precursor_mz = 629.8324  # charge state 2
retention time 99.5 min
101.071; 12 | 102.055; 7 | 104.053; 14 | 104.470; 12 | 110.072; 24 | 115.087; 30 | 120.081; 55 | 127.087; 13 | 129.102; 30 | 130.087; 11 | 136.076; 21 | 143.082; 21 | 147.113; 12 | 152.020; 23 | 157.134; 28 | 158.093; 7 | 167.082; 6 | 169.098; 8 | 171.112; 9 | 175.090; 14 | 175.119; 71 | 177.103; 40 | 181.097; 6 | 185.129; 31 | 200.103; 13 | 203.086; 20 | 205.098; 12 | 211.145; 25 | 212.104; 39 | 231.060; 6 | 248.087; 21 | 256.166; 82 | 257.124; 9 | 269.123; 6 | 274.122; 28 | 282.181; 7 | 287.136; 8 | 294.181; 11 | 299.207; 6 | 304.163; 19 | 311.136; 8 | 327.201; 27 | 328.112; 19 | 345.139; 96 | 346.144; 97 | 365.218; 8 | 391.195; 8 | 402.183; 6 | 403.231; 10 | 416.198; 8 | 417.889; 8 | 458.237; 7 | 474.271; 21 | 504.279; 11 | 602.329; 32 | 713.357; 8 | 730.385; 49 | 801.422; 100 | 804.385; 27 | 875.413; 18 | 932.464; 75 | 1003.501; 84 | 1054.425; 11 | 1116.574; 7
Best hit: AAIAMAQQAVER (0.99)
Molecular formula: C52H91N17O17S; Calculated mass: 1257.6500 Da; Cleavages seen: 10 of 11; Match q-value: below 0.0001; From protein: Heme chaperone HemW (L490_2772, A0ABR4RJT1); Position in protein: 173-184; Taxon: Bordetella bronchiseptica; Observed mass: 1257.650 Da; Residues whose order the peaks leave open: none
Fragment annotation: 801.422 is y(7), 1003.501 is y(9), 256.166 is b(3), 932.464 is y(8), 175.119 is y(1), 730.385 is y(6), 602.329 is y(5), 185.129 is internal AI, 115.087 is a(2), 274.122 is internal AMA, 157.134 is internal AI-CO, 327.201 is b(4), 143.082 is b(2), 474.271 is y(4), 203.086 is internal AM, 304.163 is y(2), 175.090 is internal AM-CO, 104.053 is imm. M, 200.103 is internal AQ, 101.071 is imm. Q, 403.231 is y(3), 257.124 is internal QQ, 171.112 is internal AV, 287.136 is y(2)-NH3, 713.357 is y(6)-NH3, 102.055 is imm. E, 158.093 is y(1)-NH3, 299.207 is a(4), 402.183 is internal AMAQ

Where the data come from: Organism(s): Bordetella bronchiseptica. Experimental condition: material: cells; medium: Stainer-Scholte medium. Proteolysis was carried out with trypsin. Spectra were acquired on Q Exactive.